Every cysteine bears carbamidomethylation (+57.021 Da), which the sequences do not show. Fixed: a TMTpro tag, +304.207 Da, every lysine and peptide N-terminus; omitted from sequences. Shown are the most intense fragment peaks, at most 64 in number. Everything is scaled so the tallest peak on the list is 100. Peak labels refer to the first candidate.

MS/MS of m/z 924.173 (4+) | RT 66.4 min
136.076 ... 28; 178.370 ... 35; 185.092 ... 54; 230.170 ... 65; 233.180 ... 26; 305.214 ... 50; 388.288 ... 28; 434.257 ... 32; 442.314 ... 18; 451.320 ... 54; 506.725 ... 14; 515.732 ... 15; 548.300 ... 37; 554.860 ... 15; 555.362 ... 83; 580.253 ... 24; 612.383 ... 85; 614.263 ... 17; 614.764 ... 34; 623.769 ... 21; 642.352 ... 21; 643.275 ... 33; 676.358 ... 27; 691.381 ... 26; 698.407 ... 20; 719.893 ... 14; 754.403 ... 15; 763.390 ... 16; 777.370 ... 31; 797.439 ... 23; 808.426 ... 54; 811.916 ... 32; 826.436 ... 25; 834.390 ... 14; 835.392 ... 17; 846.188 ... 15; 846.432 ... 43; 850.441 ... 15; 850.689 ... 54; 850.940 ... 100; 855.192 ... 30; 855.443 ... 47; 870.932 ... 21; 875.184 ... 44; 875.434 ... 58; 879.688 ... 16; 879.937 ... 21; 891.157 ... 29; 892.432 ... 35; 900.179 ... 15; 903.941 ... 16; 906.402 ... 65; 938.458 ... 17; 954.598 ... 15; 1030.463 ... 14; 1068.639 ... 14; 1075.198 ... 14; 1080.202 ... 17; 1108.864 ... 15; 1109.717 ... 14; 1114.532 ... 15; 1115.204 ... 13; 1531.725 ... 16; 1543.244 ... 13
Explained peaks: y1 451.320, y2++ 442.314, y4 1109.717, y4++ 555.362, y5++ 612.383, y7++ 698.407, y9++ 846.432, y10++ 903.941, b1 434.257, b2 548.300, b3 676.358, b4 763.390, b5 892.432, b7++ 691.381, b8++ 719.893, y9-H3PO4++ 797.439, y11-H3PO4++ 938.458, b9-H3PO4++ 754.403, b10-H3PO4++ 811.916, whole tag 305.214
Putative peptide: ENQSEGKGS[Phospho]DS[Phospho]DS[Phospho]EGDNPEKK (confident, 98%)
PTMs: phosphorylation on S9, phosphorylation on S11 and phosphorylation on S13; Formula: C118[13C]28H240N31[15N]8O64P3; Backbone bonds with an ion: 14 of 20

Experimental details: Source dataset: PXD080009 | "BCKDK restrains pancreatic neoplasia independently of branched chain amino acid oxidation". The analysed material came from Mus musculus. Sample details: material: pancreas tissue; extract: phosphopeptide enrichment (Fe-NTA). Cleaved with trypsin. The spectra come from Orbitrap Fusion Lumos, and fragmentation was by HCD.